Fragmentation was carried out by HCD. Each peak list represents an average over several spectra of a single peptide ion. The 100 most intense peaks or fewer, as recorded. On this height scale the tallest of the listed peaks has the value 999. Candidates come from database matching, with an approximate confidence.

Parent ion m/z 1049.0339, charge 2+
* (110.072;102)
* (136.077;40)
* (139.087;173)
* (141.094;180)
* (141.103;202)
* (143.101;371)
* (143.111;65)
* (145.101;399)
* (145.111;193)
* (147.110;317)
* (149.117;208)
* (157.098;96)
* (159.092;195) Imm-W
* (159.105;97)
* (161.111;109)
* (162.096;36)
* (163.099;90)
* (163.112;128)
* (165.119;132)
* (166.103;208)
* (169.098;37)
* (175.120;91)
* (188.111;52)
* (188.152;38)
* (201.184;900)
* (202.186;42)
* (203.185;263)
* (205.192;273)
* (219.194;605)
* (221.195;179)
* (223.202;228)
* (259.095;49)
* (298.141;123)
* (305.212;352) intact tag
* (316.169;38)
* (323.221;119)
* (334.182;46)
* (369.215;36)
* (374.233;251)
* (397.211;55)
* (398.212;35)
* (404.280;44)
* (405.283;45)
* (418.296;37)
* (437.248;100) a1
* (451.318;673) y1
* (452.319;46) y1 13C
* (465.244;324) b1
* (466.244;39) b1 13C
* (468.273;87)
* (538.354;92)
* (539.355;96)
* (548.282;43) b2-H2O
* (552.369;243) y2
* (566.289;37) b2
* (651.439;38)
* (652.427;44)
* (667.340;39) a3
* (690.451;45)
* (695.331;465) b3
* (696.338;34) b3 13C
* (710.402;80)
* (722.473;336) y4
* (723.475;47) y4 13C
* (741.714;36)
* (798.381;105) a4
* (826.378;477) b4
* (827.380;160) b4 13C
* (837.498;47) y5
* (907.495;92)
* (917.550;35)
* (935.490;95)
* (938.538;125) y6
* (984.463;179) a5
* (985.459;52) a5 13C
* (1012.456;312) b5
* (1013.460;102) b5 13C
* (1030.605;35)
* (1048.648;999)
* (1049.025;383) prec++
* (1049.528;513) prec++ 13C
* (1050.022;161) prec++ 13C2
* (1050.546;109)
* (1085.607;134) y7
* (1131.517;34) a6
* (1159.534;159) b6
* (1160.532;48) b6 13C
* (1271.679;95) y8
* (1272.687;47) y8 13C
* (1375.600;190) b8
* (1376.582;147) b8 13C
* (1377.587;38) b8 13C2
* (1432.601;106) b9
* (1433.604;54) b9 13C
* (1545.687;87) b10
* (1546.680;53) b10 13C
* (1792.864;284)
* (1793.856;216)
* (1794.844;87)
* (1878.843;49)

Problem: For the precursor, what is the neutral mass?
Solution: In daltons, 2096.053, from (m/z − 1.00728) × 2.

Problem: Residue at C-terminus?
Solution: K, lysine.

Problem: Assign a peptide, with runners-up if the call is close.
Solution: [+304.2054]-C[+57.0215]TEMWFTDGLTK[+304.2054]
Posterior probability: 99%

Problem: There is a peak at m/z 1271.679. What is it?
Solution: The peak at m/z 1271.679 is y8: the last 8 residues (WFTDGLTK), charge 1+.